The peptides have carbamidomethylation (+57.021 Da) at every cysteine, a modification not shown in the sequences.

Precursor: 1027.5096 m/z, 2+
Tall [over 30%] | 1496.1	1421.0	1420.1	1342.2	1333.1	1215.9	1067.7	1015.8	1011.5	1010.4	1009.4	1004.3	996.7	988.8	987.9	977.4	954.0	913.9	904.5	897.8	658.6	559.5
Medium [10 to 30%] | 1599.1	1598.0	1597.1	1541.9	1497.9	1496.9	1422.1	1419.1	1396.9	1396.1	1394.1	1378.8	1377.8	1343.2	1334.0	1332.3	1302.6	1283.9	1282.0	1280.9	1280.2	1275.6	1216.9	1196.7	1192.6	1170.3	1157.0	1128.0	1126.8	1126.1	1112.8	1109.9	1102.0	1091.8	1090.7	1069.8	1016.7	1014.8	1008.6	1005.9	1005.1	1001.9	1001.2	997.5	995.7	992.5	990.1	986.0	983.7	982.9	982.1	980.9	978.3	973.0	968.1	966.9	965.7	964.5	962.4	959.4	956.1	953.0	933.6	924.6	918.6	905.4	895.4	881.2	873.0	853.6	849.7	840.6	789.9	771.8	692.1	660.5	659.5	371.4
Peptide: DLYDQGFDISELVTSPVR, probability 99%
Elemental formula: C91H140N22O32 | Theoretical neutral mass: 2053.0004 Da | Observed mass: 2053.005 Da
Assigned peaks: y9 (987.9), y6 (658.6), y5 (559.5), b13 (1496.1), y11 (1215.9), y16 2+ (913.9), b9 (1067.7), y13 (1420.1), y9 13C (988.8), y13 13C (1421.0), y11 13C (1216.9), y7 (771.8), b12 (1396.9), b14 13C (1598.0), b13 13C (1496.9), b14 (1597.1), b12-H2O (1378.8), b11 (1283.9), y6 13C (659.5), y3 (371.4)

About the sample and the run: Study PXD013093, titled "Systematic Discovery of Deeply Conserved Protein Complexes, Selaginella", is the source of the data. Species of origin: Selaginella moellendorffii. Sample conditions: run type: fraction series; material: green tissue; extract: native protein extract, size exclusion chromatography; fraction: SEC fraction 30. Protein cleavage by trypsin. Instrument | Orbitrap Fusion Lumos. Expect fragment mass errors of up to 0.5 m/z.